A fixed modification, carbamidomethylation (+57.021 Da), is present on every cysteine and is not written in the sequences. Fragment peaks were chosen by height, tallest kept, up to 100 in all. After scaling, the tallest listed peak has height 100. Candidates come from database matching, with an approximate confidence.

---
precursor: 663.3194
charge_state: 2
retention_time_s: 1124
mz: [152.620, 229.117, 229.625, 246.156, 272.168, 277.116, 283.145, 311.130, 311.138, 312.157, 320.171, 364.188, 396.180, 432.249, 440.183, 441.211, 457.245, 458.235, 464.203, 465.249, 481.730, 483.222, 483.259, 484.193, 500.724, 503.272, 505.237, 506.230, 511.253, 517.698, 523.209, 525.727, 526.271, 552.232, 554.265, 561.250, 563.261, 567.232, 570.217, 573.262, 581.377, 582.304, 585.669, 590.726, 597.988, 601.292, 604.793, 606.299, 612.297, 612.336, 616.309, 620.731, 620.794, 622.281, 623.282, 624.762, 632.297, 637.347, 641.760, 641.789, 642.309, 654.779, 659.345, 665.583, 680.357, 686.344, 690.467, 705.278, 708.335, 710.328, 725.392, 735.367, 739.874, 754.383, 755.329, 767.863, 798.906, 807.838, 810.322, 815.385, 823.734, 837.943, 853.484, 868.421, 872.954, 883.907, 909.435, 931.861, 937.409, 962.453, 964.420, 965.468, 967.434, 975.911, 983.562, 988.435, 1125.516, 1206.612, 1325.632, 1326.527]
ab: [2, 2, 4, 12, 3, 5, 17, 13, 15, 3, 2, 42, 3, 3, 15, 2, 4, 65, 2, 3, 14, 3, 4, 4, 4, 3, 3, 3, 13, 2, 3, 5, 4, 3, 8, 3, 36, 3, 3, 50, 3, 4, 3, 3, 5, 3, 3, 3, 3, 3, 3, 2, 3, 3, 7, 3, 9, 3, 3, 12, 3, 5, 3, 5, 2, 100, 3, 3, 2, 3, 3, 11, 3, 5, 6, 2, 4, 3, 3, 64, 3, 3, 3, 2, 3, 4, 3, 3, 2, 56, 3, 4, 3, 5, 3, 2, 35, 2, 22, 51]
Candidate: TVYFELDPDAR (prob. 0.99)
Modifications: none | Formula: C60H88N14O20 | Mass error: -4.3 ppm | Bond coverage: 8 of 10 | Protein's organism: Akkermansia muciniphila | Stretches of unproven order: T1-V2, A10-R11
Peak labels:
LD internal 229.117
y2+ 246.156
FE internal 277.116
YF-CO internal 283.145
YF internal 311.138
b3+ 364.188
YFE internal 440.183
y4-NH3+ 441.211
y4+ 458.235
y8++ 481.730
a4+ 483.259
b4+ 511.253
y9++ 563.261
y5+ 573.262
b5-H2O+ 622.281
y6+ 686.344
b6-H2O+ 735.367
y7+ 815.385
y8+ 962.453
b8+ 965.468
y9+ 1125.516
precursor+ 1325.632

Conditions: Sample source (organism): Akkermansia muciniphila ATCC BAA-835. Sample details: strain: ATCC BAA-835; treatment: monoculture; medium: BHI base medium; material: cell pellet; time: 24 h. Digested with trypsin. The instrument in this experiment was timsTOF Pro.